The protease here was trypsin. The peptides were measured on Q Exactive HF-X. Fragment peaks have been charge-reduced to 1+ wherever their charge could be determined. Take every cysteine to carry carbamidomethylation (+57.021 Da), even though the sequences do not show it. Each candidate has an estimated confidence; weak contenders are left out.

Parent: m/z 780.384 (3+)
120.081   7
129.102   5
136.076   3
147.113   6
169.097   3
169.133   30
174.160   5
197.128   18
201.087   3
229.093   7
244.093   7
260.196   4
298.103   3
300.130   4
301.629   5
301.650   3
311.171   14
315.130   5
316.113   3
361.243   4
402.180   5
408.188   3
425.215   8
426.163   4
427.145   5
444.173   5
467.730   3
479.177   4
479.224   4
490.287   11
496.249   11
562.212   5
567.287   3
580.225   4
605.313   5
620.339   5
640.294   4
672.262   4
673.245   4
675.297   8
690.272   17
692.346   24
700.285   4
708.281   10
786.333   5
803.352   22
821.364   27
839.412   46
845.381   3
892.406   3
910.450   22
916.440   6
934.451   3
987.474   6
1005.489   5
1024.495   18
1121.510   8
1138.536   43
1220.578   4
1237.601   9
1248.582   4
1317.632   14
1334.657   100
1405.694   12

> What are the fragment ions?
147.113 y1 +K | 260.196 y2 +L | 361.243 y3 +T | 490.287 y4 +Q[+0.9840] | 605.313 y5 +D | 692.346 y6 +S | 839.412 y7 +F | 910.450 y8 +A | 1024.495 y9 +N | 1138.536 y10 +N | 1237.601 y11 +V | 1334.657 y12 +P | 1405.694 y13 +A | 244.093 b2 +QD | 315.130 b3 +A | 444.173 b4 +E | 708.281 b6 +YT | 821.364 b7 +L | 934.451 b8 +L | 1005.489 b9 +A | 129.102 y1-18 | 1121.510 y10-17 | 1220.578 y11-17 | 1317.632 y12-17 | 298.103 b3-17 | 426.163 b4-18 | 427.145 b4-17 | 690.272 b6-18 | 803.352 b7-18 | 916.440 b8-18 | 987.474 b9-18 | 169.097 internal-AP | 169.133 internal-PV-28 | 197.128 internal-PV | 201.087 internal-AE | 229.093 internal-NN | 300.130 internal-NNA | 311.171 internal-PVN | 316.113 internal-DAE | 425.215 internal-PVNN | 479.177 internal-DAEY | 496.249 internal-PVNNA | 120.081 F immonium | 136.076 Y immonium

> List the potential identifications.
QDAEYTLLAPVNNAFSDQ[+0.9840]TLK
Reliability: almost certain, 99%
Runners-up: none found

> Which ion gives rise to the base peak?
At m/z 1334.657: y12, corresponding to the last 12 residues (PVNNAFSDQTLK), charge 1+.

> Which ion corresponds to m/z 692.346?
The peak at m/z 692.346 belongs to y6, i.e. the last 6 residues (SDQTLK), charge 1+.